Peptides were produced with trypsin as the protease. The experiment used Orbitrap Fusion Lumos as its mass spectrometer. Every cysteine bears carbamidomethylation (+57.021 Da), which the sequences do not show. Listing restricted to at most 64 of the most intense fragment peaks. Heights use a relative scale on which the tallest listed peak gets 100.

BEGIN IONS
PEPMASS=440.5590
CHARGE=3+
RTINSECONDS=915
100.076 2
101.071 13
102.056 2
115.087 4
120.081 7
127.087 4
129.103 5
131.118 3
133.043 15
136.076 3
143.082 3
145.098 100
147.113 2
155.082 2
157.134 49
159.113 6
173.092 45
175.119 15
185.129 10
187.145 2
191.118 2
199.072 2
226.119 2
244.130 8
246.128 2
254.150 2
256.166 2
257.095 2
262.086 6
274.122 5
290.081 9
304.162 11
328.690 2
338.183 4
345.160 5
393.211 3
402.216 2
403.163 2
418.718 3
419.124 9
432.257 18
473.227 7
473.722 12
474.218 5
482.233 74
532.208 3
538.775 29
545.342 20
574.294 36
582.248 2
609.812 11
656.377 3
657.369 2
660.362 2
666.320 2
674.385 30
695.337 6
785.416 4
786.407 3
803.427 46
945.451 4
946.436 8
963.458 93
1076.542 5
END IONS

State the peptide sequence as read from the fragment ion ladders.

The precursor ion at m/z 440.5590 carries charge 3+, so its neutral mass is 1318.655 Da.

y ladder as read from the C-terminus, with water plus a proton (19.018) as the base:
y1 175.119: +156.101 = R
y2 304.162: +129.043 = E
y3 432.257: +128.095 = K
y4 545.342: +113.085 = L/I
y5 674.385: +129.043 = E
y6 803.427: +129.042 = E
y7 963.458: +160.031 = C(+57.02)
y8 1076.542: +113.084 = L/I
Last y ion to MH+: 243.12 = possibly D + K, or G + W, or R + S (order not shown)

The b-ion series, read from the N-terminus, with a start of 1.007 (one proton):
b2 173.092: +172.085 = possibly A + T (order not shown)
b3 244.130: +71.038 = A

These singly charged ions give only part of the sequence: [172.085 Da]ALCEELKER. I and L are not distinguished.

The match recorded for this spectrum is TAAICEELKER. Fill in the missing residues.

172.085 = TA (calculated 172.085)
Calculated mass 1318.655 Da; observed 1318.655 Da.

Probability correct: 0.99
Matched peaks:
m/z 102.056: imm(E)
m/z 115.087: int. AA-CO
m/z 133.043: imm(C(cam))
m/z 143.082: int. AA
m/z 145.098: a2
m/z 155.082: b2-H2O
m/z 157.134: int. AI-CO
m/z 173.092: b2
m/z 175.119: y1
m/z 185.129: int. AI
m/z 226.119: b3-H2O
m/z 244.130: b3
m/z 246.128: int. IC-CO
m/z 256.166: int. AAI
m/z 262.086: int. CE-CO
m/z 274.122: int. IC
m/z 290.081: int. CE
m/z 304.162: y2
m/z 328.690: y5-H2O 2+
m/z 345.160: int. AIC
m/z 393.211: y6-H2O 2+
m/z 402.216: y6 2+
m/z 403.163: int. ICE
m/z 419.124: int. CEE
m/z 432.257: y3
m/z 473.227: y7-H2O 2+
m/z 473.722: y7-NH3 2+
m/z 482.233: y7 2+
m/z 532.208: int. ICEE
m/z 538.775: y8 2+
m/z 545.342: y4
m/z 574.294: y9 2+
m/z 609.812: y10 2+
m/z 656.377: y5-H2O
m/z 674.385: y5
m/z 785.416: y6-H2O
m/z 786.407: y6-NH3
m/z 803.427: y6
m/z 945.451: y7-H2O
m/z 946.436: y7-NH3
m/z 963.458: y7
m/z 1076.542: y8